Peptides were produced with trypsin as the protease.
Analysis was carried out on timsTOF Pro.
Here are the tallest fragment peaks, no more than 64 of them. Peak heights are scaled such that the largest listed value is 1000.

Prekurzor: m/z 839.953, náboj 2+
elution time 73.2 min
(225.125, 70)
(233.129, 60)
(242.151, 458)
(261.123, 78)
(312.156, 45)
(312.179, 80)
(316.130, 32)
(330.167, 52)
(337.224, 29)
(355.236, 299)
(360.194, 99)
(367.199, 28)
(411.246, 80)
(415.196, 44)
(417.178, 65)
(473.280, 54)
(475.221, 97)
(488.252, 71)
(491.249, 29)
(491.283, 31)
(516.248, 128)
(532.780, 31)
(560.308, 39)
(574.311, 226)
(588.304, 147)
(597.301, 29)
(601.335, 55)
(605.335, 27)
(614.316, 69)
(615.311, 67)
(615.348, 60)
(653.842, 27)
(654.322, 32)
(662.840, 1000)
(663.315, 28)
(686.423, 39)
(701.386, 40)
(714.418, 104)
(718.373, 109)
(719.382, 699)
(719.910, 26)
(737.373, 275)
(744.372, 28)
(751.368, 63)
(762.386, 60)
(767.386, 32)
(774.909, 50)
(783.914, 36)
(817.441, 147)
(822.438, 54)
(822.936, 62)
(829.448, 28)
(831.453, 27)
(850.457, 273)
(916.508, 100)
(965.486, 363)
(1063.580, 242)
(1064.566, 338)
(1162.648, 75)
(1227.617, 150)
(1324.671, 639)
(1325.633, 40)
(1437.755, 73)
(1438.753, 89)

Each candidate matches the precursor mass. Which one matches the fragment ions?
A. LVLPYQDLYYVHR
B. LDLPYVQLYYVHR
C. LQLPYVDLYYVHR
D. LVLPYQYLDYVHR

Result: C, LQLPYVDLYYVHR.

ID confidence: 0.99
What each peak is:
b2-NH3+	225.125
internal PY-CO	233.129
b2+	242.151
internal PY	261.123
y2+	312.179
b3-H2O+	337.224
b3+	355.236
internal PYV	360.194
y3+	411.246
internal LPYV	473.280
internal PYVD	475.221
internal YVDL	491.249
y8++	532.780
y4+	574.311
internal PYVDL	588.304
y9++	614.316
b5+	615.348
y10-NH3++	654.322
y10++	662.840
a6+	686.423
b6+	714.418
y11++	719.382
y5+	737.373
internal PYVDLY	751.368
b7+	829.448
y6+	850.457
y7+	965.486
y9+	1227.617
y10+	1324.671
y11+	1437.755
y11+ iso1	1438.753